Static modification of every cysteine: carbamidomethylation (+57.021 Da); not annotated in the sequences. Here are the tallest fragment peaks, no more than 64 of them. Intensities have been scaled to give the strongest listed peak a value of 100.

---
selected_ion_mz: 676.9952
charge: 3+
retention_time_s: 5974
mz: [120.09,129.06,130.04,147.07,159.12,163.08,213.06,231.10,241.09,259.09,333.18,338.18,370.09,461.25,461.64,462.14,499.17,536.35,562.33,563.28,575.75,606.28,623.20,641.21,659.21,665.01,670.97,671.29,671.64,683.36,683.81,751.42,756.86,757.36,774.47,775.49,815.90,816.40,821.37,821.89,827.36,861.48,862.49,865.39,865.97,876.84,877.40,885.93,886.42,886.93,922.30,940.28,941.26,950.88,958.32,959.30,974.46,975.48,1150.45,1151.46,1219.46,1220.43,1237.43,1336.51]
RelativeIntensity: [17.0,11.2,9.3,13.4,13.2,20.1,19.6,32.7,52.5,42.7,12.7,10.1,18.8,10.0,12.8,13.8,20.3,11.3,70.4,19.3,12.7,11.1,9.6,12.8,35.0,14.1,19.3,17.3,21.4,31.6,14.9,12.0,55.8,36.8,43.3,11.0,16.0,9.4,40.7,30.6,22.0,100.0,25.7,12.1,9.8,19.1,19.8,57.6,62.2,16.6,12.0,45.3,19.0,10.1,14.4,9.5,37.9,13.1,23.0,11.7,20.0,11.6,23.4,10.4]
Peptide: not identified
Measured neutral mass: 2027.964 Da

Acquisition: The sample is from Homo sapiens. Digestion enzyme: trypsin. Spectra were acquired by HCD fragmentation; the instrument was Orbitrap Fusion Lumos. Fragment masses are of low resolution, good to about 0.5 m/z.